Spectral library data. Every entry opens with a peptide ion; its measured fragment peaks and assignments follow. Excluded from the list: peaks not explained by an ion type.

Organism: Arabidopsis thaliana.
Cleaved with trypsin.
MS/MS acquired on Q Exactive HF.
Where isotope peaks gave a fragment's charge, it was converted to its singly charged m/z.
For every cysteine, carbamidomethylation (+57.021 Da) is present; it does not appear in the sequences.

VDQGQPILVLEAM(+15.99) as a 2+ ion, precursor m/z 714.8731
(101.071, 89) [immonium Q]
(102.055, 38) [immonium E]
(166.053, 885) [y1]
(173.092, 196) [y2-CH4SO]
(183.149, 88) [internal-PI-CO]
(185.165, 64) [internal-LV-CO]
(186.087, 71) [internal-QG]
(187.108, 33) [a2]
(211.144, 116) [internal-PI]
(213.160, 113) [internal-LV]
(215.103, 65) [b2]
(237.090, 999) [y2]
(243.134, 120) [internal-LE]
(244.092, 95) [internal-DQ]
(301.114, 44) [internal-DQG]
(314.144, 63) [internal-QGQ]
(314.173, 60) [internal-LEA]
(324.228, 231) [internal-PIL]
(326.242, 35) [internal-ILV]
(342.203, 67) [internal-VLE]
(343.161, 136) [b3]
(348.122, 339) [y3-H2O]
(366.133, 135) [y3]
(400.181, 86) [b4]
(413.240, 68) [internal-VLEA]
(423.296, 281) [internal-PILV]
(429.173, 169) [internal-DQGQ]
(455.287, 43) [internal-LVLE]
(479.215, 339) [y4]
(510.229, 69) [b5-H2O]
(511.215, 75) [b5-NH3]
(528.240, 248) [b5]
(536.381, 111) [internal-PILVL]
(578.287, 158) [y5]
(665.425, 146) [internal-PILVLE]
(691.364, 57) [y6]
(738.376, 98) [b7]
(851.462, 202) [b8]
(901.510, 136) [y8]
(933.503, 43) [b9-NH3]
(950.528, 182) [b9]
Chance of being right: 99%